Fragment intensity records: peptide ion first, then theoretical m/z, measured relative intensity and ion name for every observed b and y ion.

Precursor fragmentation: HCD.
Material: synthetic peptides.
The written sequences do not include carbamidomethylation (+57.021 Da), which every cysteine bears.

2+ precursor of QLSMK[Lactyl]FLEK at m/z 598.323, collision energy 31
  147.113 861 y1
  242.150 225 b2
  276.155 610 y2
  329.182 128 b3
  330.673 34 b5++
  389.239 416 y3
  404.207 18 b6++
  477.752 136 y7++
  525.270 89 b8++
  534.294 72 y8++
  536.308 303 y4
  736.424 501 y5
  867.464 186 y6
  920.491 27 b7
  954.496 1000 y7
  1049.534 94 b8
  1067.581 29 y8

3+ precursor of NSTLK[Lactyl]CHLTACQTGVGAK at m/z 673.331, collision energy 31
  138.089 69 y3++
  147.113 1000 y1
  202.082 514 b2
  216.134 297 y5++
  218.150 356 y2
  275.171 381 y3
  303.130 423 b3
  374.240 68 y4
  388.684 69 b6++
  431.261 226 y5
  532.309 109 y6
  616.330 161 b5
  660.367 171 y7
  776.361 818 b6
  858.432 40 y15++
  891.435 117 y9

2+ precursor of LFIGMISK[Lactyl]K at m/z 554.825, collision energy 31
  147.113 207 y1
  261.160 1000 b2
  347.229 166 y2
  374.244 31 b3
  431.265 35 b4
  434.261 435 y3
  498.283 14 y8++
  547.345 237 y4
  562.306 12 b5
  675.390 28 b6
  678.385 217 y5
  735.407 989 y6
  848.491 736 y7
  962.538 15 b8
  995.559 94 y8

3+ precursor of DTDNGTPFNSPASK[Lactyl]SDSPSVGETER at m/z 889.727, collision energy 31
  175.119 465 y1
  217.082 159 b2
  304.162 110 y2
  332.109 17 b3
  405.209 143 y3
  437.717 143 y8++
  446.152 111 b4
  481.233 45 y9++
  503.173 269 b5
  591.273 334 y5
  604.221 299 b6
  690.342 16 y6
  761.355 35 y14++
  796.347 120 b15++
  809.881 735 y15++
  848.342 92 b8
  853.397 79 y16++
  874.427 1000 y8
  897.377 87 b17++
  961.458 436 y9
  962.385 141 b9
  1032.479 66 y19++
  1076.485 612 y10
  1111.514 31 y21++
  1163.517 989 y11
  1217.507 72 b12
  1363.634 191 y12
  1450.666 21 y13
  1521.703 55 y14
  1618.755 176 y15